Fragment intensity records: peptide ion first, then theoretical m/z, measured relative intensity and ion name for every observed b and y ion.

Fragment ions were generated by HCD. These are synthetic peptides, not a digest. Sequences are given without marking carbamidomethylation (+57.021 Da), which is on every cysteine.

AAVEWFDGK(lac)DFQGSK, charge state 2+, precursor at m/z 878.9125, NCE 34
moz = 143.08, RelativeIntensity = 57, assignment = b2+
moz = 147.11, RelativeIntensity = 147, assignment = y1+
moz = 234.14, RelativeIntensity = 29, assignment = y2+
moz = 242.15, RelativeIntensity = 234, assignment = b3+
moz = 291.17, RelativeIntensity = 39, assignment = y3+
moz = 371.19, RelativeIntensity = 45, assignment = b4+
moz = 566.29, RelativeIntensity = 34, assignment = y5+
moz = 881.44, RelativeIntensity = 1000, assignment = y7+

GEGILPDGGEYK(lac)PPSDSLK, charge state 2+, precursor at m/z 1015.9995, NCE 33
moz = 147.11, RelativeIntensity = 812, assignment = y1+
moz = 187.07, RelativeIntensity = 275, assignment = b2+
moz = 244.09, RelativeIntensity = 455, assignment = b3+
moz = 260.20, RelativeIntensity = 317, assignment = y2+
moz = 347.23, RelativeIntensity = 869, assignment = y3+
moz = 357.18, RelativeIntensity = 299, assignment = b4+
moz = 470.26, RelativeIntensity = 163, assignment = b5+
moz = 567.31, RelativeIntensity = 1000, assignment = b6+
moz = 682.34, RelativeIntensity = 186, assignment = b7+
moz = 743.39, RelativeIntensity = 297, assignment = y7+

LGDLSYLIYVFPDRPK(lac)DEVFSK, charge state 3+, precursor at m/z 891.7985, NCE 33
moz = 147.11, RelativeIntensity = 151, assignment = y1+
moz = 171.11, RelativeIntensity = 130, assignment = b2+
moz = 234.14, RelativeIntensity = 396, assignment = y2+
moz = 286.14, RelativeIntensity = 1000, assignment = b3+
moz = 381.21, RelativeIntensity = 382, assignment = y3+
moz = 399.22, RelativeIntensity = 107, assignment = b4+
moz = 480.28, RelativeIntensity = 107, assignment = y4+
moz = 486.26, RelativeIntensity = 77, assignment = b5+
moz = 589.31, RelativeIntensity = 51, assignment = y9++
moz = 609.32, RelativeIntensity = 156, assignment = y5+
moz = 649.32, RelativeIntensity = 139, assignment = b6+
moz = 695.35, RelativeIntensity = 216, assignment = y11++
moz = 724.35, RelativeIntensity = 35, assignment = y6+
moz = 762.40, RelativeIntensity = 81, assignment = b7+
moz = 768.89, RelativeIntensity = 308, assignment = y12++
moz = 818.42, RelativeIntensity = 234, assignment = y13++
moz = 875.49, RelativeIntensity = 22, assignment = b8+
moz = 899.95, RelativeIntensity = 635, assignment = y14++
moz = 956.50, RelativeIntensity = 500, assignment = y15++
moz = 1013.04, RelativeIntensity = 370, assignment = y16++
moz = 1021.52, RelativeIntensity = 79, assignment = y8+
moz = 1038.55, RelativeIntensity = 11, assignment = b9+
moz = 1094.57, RelativeIntensity = 226, assignment = y17++
moz = 1138.09, RelativeIntensity = 250, assignment = y18++
moz = 1177.62, RelativeIntensity = 113, assignment = y9+
moz = 1194.63, RelativeIntensity = 38, assignment = y19++
moz = 1252.14, RelativeIntensity = 22, assignment = y20++
moz = 1280.65, RelativeIntensity = 59, assignment = y21++
moz = 1292.65, RelativeIntensity = 35, assignment = y10+
moz = 1389.70, RelativeIntensity = 501, assignment = y11+
moz = 1536.77, RelativeIntensity = 348, assignment = y12+
moz = 1635.84, RelativeIntensity = 155, assignment = y13+
moz = 1798.90, RelativeIntensity = 154, assignment = y14+
moz = 1911.99, RelativeIntensity = 33, assignment = y15+

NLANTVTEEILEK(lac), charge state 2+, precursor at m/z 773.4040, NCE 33
moz = 228.13, RelativeIntensity = 1000, assignment = b2+
moz = 299.17, RelativeIntensity = 426, assignment = b3+
moz = 348.18, RelativeIntensity = 180, assignment = y2+
moz = 461.26, RelativeIntensity = 295, assignment = y3+
moz = 514.26, RelativeIntensity = 51, assignment = b5+
moz = 574.34, RelativeIntensity = 221, assignment = y4+
moz = 703.39, RelativeIntensity = 123, assignment = y5+
moz = 832.43, RelativeIntensity = 166, assignment = y6+
moz = 933.48, RelativeIntensity = 613, assignment = y7+
moz = 1032.55, RelativeIntensity = 276, assignment = y8+
moz = 1133.59, RelativeIntensity = 280, assignment = y9+
moz = 1247.64, RelativeIntensity = 336, assignment = y10+
moz = 1318.67, RelativeIntensity = 422, assignment = y11+

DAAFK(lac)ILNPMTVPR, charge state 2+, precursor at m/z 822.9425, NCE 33
moz = 175.12, RelativeIntensity = 416, assignment = y1+
moz = 187.07, RelativeIntensity = 314, assignment = b2+
moz = 258.11, RelativeIntensity = 602, assignment = b3+
moz = 272.17, RelativeIntensity = 562, assignment = y2+
moz = 371.24, RelativeIntensity = 113, assignment = y3+
moz = 405.18, RelativeIntensity = 129, assignment = b4+
moz = 472.29, RelativeIntensity = 73, assignment = y4+
moz = 603.33, RelativeIntensity = 62, assignment = y5+
moz = 605.29, RelativeIntensity = 227, assignment = b5+
moz = 700.38, RelativeIntensity = 677, assignment = y6+
moz = 718.38, RelativeIntensity = 80, assignment = b6+
moz = 814.42, RelativeIntensity = 666, assignment = y7+
moz = 927.51, RelativeIntensity = 1000, assignment = y8+
moz = 1040.59, RelativeIntensity = 796, assignment = y9+
moz = 1240.71, RelativeIntensity = 448, assignment = y10+
moz = 1387.78, RelativeIntensity = 70, assignment = y11+

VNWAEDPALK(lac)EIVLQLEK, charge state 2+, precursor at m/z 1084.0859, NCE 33
moz = 147.11, RelativeIntensity = 352, assignment = y1+
moz = 214.12, RelativeIntensity = 1000, assignment = b2+
moz = 276.16, RelativeIntensity = 173, assignment = y2+
moz = 400.20, RelativeIntensity = 542, assignment = b3+
moz = 517.30, RelativeIntensity = 241, assignment = y4+
moz = 630.38, RelativeIntensity = 253, assignment = y5+
moz = 729.45, RelativeIntensity = 297, assignment = y6+
moz = 1171.69, RelativeIntensity = 262, assignment = y9+
moz = 1355.81, RelativeIntensity = 236, assignment = y11+
moz = 1452.87, RelativeIntensity = 411, assignment = y12+

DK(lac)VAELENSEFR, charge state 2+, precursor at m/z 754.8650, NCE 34
moz = 175.12, RelativeIntensity = 149, assignment = y1+
moz = 316.15, RelativeIntensity = 957, assignment = b2+
moz = 322.19, RelativeIntensity = 140, assignment = y2+
moz = 415.22, RelativeIntensity = 300, assignment = b3+
moz = 451.23, RelativeIntensity = 31, assignment = y3+
moz = 486.26, RelativeIntensity = 55, assignment = b4+
moz = 538.26, RelativeIntensity = 61, assignment = y4+
moz = 615.30, RelativeIntensity = 28, assignment = b5+
moz = 652.30, RelativeIntensity = 170, assignment = y5+
moz = 781.35, RelativeIntensity = 226, assignment = y6+
moz = 894.43, RelativeIntensity = 347, assignment = y7+
moz = 1023.47, RelativeIntensity = 312, assignment = y8+
moz = 1058.50, RelativeIntensity = 29, assignment = b9+
moz = 1094.51, RelativeIntensity = 1000, assignment = y9+
moz = 1193.58, RelativeIntensity = 491, assignment = y10+